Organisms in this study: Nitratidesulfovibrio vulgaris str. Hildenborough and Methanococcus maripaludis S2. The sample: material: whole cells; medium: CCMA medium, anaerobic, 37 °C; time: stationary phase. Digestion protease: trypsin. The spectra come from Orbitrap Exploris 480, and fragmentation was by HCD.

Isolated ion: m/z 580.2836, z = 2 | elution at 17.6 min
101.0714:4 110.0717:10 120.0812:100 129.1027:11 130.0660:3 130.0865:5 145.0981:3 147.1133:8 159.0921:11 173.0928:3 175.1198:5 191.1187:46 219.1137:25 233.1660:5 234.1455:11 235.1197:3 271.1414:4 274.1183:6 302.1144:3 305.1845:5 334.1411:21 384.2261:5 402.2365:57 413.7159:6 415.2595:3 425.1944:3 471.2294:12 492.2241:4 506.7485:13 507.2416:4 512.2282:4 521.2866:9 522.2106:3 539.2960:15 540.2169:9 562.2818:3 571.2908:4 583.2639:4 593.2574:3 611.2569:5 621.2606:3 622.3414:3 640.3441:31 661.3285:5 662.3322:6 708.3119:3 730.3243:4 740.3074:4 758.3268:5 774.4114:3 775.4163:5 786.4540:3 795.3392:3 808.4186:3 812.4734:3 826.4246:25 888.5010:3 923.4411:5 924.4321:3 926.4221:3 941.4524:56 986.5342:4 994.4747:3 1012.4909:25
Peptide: FADWTHPASK
Confidence: near certain, 99%
Formula: C54H74N14O15; Theoretical neutral mass: 1158.5458 Da; Error: +5.9 ppm; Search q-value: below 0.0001; Source protein: Cytochrome c nitrite reductase subunit NrfA (nrfA, Q72EF3); Protein positions: 281-290; Observed mass: 1158.553 Da
Peak annotations: 147.1133 y1 | 234.1455 y2 | 305.1845 y3 | 402.2365 y4 | 539.2960 y5 | 640.3441 y6 | 826.4246 y7 | 413.7159 y7++ | 941.4524 y8 | 471.2294 y8++ | 1012.4909 y9 | 506.7485 y9++ | 219.1137 b2 | 334.1411 b3 | 758.3268 b6 | 926.4221 b8 | 129.1027 y1-H2O | 130.0865 y1-NH3 | 384.2261 y4-H2O | 521.2866 y5-H2O | 808.4186 y7-H2O | 923.4411 y8-H2O | 924.4321 y8-NH3 | 994.4747 y9-H2O | 191.1187 a2 | 235.1197 internal HP | 274.1183 internal DW-CO | 302.1144 internal DW | 425.1944 internal WTH | 110.0717 imm H | 120.0812 imm F | 159.0921 imm W